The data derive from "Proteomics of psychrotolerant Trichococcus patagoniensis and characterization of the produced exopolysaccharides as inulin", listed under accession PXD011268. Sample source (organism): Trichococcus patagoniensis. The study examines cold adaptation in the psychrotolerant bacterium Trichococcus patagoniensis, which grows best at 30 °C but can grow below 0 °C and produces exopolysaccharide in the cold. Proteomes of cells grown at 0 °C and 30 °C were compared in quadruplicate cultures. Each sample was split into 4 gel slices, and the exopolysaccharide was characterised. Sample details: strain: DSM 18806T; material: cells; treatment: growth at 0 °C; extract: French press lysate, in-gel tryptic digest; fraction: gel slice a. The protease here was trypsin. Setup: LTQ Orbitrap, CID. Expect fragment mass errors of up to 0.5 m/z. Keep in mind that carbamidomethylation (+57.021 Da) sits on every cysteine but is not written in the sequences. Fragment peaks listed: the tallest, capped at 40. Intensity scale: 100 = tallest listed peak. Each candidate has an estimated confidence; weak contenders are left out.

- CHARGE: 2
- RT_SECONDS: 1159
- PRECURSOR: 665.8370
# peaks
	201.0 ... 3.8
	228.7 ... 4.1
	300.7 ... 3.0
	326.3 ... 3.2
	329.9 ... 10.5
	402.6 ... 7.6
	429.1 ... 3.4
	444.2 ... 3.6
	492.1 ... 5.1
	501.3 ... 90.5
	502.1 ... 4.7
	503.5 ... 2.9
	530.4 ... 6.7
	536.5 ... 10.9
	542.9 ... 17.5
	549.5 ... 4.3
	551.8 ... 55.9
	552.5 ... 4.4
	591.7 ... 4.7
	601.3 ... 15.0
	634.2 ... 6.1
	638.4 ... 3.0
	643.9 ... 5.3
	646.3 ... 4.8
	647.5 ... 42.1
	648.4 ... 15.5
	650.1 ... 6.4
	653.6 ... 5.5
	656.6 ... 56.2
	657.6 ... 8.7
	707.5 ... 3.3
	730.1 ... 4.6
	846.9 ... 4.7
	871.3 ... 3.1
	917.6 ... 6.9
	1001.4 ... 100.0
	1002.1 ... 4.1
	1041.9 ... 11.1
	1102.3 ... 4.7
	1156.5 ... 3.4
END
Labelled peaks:
y4: 530.4
y5 +A: 601.3
y9: 1001.4
y9^2+: 501.3
y10^2+ +T: 551.8
b3 +DLT: 329.9
b11: 1156.5
y10-H2O^2+: 542.9
a2: 201.0
parent-H2O^2+: 656.6
Plausible peptides: {"DLTPSDTAQLNR": "near certain"}
Precursor error: +5.2 ppm; Explained intensity: 64%; Backbone bonds with an ion: 5 of 11; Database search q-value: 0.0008; Protein: Phosphoenolpyruvate-protein phosphotransferase (C8U37_10192, A0A2T5IR09); Position in protein: 164-175; Species: Trichococcus patagoniensis